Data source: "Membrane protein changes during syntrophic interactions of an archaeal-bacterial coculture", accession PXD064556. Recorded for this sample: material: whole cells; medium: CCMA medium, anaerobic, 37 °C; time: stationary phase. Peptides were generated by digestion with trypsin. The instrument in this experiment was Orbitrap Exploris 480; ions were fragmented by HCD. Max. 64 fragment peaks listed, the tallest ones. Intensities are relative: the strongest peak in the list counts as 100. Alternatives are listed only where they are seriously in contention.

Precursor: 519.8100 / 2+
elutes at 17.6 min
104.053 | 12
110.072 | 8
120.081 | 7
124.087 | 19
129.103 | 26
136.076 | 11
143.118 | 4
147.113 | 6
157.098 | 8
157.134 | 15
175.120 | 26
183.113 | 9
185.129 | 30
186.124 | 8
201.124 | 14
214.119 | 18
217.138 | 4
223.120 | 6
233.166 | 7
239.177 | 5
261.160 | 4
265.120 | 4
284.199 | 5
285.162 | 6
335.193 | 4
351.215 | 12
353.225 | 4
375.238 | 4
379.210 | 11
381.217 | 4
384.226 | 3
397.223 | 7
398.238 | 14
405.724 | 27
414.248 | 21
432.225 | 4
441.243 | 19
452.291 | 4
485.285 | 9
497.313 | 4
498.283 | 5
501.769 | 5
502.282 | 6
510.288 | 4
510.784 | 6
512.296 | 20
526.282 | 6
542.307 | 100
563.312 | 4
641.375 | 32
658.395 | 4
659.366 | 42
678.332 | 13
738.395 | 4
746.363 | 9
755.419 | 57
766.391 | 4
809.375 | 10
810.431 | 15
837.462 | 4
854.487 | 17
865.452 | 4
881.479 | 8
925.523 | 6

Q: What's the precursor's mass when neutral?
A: 1037.605 Da, from (m/z − 1.00728) × 2.

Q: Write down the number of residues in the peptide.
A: 11 amino acid residues.

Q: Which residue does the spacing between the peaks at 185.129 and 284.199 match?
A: The residue mass of valine (V) is 99.068, which matches the gap of 99.070.

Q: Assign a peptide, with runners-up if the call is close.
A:
  LAVNVGAPAAR (99%)

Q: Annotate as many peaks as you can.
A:
* 129.10 = VG-CO internal
* 157.10 = VG internal
* 157.13 = a2+
* 175.12 = y1+
* 185.13 = b2+
* 186.12 = VN-CO internal
* 214.12 = VN internal
* 284.20 = b3+
* 381.22 = b4-NH3+
* 384.23 = AVNV internal
* 397.22 = y4-NH3+
* 398.24 = b4+
* 414.25 = y4+
* 485.29 = y5+
* 497.31 = b5+
* 542.31 = y6+
* 641.38 = y7+
* 738.40 = y8-NH3+
* 755.42 = y8+
* 837.46 = y9-NH3+
* 854.49 = y9+
* 925.52 = y10+

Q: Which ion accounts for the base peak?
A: You are looking at y6+ at m/z 542.307, which corresponds to the last 6 residues (GAPAAR), charge 1+.